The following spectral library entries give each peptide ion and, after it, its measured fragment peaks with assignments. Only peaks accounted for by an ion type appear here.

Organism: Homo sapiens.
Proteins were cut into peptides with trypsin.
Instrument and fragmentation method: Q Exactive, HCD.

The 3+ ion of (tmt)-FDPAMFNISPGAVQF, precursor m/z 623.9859
mz 120.081 abund 100 immonium F
mz 660.354 abund 50 b4
mz 492.264 abund 50 b2
mz 791.393 abund 46 b5
mz 226.118 abund 35 internal PGA
mz 166.086 abund 25 y1
mz 276.133 abund 23 y2-H2O
mz 104.053 abund 21 immonium M
mz 155.081 abund 20 internal PG
mz 1052.505 abund 18 b7
mz 277.117 abund 15 y2-NH3
mz 101.071 abund 13 immonium Q
mz 632.359 abund 12 a4
mz 262.118 abund 12 internal FN
mz 938.461 abund 11 b6
mz 242.113 abund 11 internal SPG
mz 763.399 abund 11 a5
mz 228.133 abund 10 internal NI
mz 313.149 abund 10 internal SPGA
mz 589.317 abund 9 b3
mz 325.186 abund 9 internal PGAV
mz 377.237 abund 7 b1
mz 230.169 abund 7 intact tag
mz 412.217 abund 5 internal NISP
mz 294.144 abund 4 y2
mz 200.139 abund 4 internal NI-CO
mz 910.467 abund 4 a6
mz 453.244 abund 4 internal PGAVQ
mz 618.304 abund 3 p-NH3+++
mz 185.092 abund 3 internal SP
mz 143.117 abund 3 internal AV-CO
mz 224.102 abund 3 internal SPG-H2O
mz 349.243 abund 3 a1
mz 393.157 abund 3 internal MFN
mz 1024.510 abund 2 a7
mz 1165.589 abund 2 b8
mz 315.165 abund 2 internal NIS
mz 157.097 abund 2 internal SP-CO
mz 201.123 abund 2 internal IS
mz 1252.623 abund 2 b9
mz 171.112 abund 2 internal AV
mz 183.112 abund 2 internal IS-H2O
Reliability: 0.99